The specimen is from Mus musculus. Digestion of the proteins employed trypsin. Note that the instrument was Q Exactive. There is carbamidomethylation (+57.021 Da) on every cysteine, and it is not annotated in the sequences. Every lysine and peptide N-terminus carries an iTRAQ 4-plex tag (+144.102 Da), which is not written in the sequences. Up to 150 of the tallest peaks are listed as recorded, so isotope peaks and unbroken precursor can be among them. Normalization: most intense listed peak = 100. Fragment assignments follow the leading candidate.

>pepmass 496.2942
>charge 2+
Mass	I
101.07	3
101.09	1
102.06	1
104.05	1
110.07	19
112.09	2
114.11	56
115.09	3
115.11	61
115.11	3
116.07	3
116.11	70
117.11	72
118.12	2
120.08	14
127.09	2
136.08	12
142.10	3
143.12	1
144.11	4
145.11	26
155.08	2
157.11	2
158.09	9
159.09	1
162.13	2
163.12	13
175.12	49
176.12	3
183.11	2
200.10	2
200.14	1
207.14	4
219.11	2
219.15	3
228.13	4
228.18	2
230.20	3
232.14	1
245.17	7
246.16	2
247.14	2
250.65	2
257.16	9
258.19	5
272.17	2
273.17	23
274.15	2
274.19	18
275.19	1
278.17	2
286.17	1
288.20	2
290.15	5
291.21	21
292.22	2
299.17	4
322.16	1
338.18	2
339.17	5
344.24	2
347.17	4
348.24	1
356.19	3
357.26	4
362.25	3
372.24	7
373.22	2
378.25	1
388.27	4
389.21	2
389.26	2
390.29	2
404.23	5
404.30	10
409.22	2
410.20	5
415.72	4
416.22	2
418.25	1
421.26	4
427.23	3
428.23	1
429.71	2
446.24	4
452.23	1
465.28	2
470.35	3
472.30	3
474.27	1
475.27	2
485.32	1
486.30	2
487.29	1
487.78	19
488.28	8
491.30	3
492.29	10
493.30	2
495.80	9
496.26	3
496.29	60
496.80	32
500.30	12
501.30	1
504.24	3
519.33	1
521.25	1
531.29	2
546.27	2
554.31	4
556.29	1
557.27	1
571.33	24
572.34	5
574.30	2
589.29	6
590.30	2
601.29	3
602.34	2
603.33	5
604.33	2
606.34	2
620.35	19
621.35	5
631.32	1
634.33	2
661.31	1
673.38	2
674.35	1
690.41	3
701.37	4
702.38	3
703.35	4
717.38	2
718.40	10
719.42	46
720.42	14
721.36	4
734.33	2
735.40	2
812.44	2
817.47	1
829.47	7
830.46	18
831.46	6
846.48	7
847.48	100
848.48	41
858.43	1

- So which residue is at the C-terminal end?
  Arginine [R].

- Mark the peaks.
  {"175.12": "y1+", "274.19": "y2+", "421.26": "y3+", "492.29": "y4+", "620.35": "y5+", "719.42": "y6+", "273.17": "b1+", "372.24": "b2+", "500.30": "b3+", "571.33": "b4+", "718.40": "b5+", "817.47": "b6+", "157.11": "y1-H2O+", "158.09": "y1-NH3+", "257.16": "y2-NH3+", "404.23": "y3-NH3+", "475.27": "y4-NH3+", "603.33": "y5-NH3+", "554.31": "b4-NH3+", "701.37": "b5-NH3+", "245.17": "a1+", "344.24": "a2+", "472.30": "a3+", "690.41": "a5+", "487.29": "precursor-H2O++", "487.78": "precursor-NH3++", "496.29": "precursor++", "200.10": "internal QA", "200.14": "internal VQ-CO", "219.11": "internal AF", "219.15": "internal FV-CO", "228.13": "internal VQ", "247.14": "internal FV", "299.17": "internal VQA", "347.17": "internal QAF", "446.24": "internal VQAF", "101.07": "Q immonium", "112.09": "R-NH3 immonium", "120.08": "F immonium", "145.11": "intact tag", "114.11": "reporter ion", "115.11": "reporter ion", "115.11": "reporter ion", "116.11": "reporter ion", "117.11": "reporter ion", "118.12": "reporter ion isotope", "176.12": "y1+ isotope", "275.19": "y2+ isotope", "488.28": "precursor-NH3++ isotope", "493.30": "y4+ isotope", "496.80": "precursor++ isotope", "501.30": "b3+ isotope", "572.34": "b4+ isotope", "604.33": "y5-NH3+ isotope", "621.35": "y5+ isotope", "720.42": "y6+ isotope"}

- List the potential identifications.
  {"QVQAFVR": "99%"}

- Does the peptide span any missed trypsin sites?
  No missed cleavages.

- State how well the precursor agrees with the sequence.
  The m/z calculates to 496.2939, so the error is +0.6 ppm.

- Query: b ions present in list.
  b1, b2, b3, b4, b5 and b6.

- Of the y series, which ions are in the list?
  y1, y2, y3, y4, y5 and y6.